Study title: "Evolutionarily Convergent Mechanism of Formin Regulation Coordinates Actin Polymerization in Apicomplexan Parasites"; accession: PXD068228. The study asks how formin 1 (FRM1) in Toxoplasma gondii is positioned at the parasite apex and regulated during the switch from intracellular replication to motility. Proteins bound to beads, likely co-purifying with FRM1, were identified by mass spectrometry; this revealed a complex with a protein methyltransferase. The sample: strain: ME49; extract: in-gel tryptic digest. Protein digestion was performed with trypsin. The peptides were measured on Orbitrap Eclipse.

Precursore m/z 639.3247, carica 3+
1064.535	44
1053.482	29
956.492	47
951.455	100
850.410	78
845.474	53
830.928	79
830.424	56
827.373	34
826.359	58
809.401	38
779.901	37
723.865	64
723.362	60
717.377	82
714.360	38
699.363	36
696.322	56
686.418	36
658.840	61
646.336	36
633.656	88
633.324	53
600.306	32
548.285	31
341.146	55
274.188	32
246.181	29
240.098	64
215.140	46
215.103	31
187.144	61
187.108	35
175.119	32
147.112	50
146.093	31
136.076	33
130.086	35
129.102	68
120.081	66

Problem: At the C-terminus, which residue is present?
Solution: Residue: lysine (K).

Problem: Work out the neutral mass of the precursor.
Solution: 1914.952 Da, found by subtracting 1.00728 from the m/z and multiplying the difference by 3.

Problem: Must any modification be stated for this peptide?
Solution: No, nothing to report.

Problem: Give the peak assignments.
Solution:
mz,ion
147.112,y1 +K
246.181,y2 +V
646.336,y6
717.377,y7 +A
845.474,y8 +K
658.840,y12++
723.362,y13++ +E
779.901,y14++ +L
830.424,y15++ +T
600.306,b5
129.102,y1-H2O
130.086,y1-NH3
699.363,y7-H2O
956.492,y9-NH3
714.360,y13-H2O++
240.098,b2-NH3
341.146,b3-NH3
826.359,b7-H2O
1053.482,b9-H2O
827.373,b15-NH3++
633.324,precursor-H2O+++
633.656,precursor-NH3+++
187.108,int. DV-CO
187.144,int. TL-CO
215.103,int. DV
215.140,int. TL
723.865,y13++ isotope
830.928,y15++ isotope

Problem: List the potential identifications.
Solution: QQTLEEDVQKAEAEAVK, high

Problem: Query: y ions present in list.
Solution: y1, y2, y6, y7, y8, y12, y13, y14 and y15.

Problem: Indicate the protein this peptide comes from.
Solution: Thioredoxin domain-containing protein (TGME49_258826, S8F409), residues 163 to 179.

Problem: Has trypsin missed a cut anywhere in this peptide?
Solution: Total missed: 1 (after K10).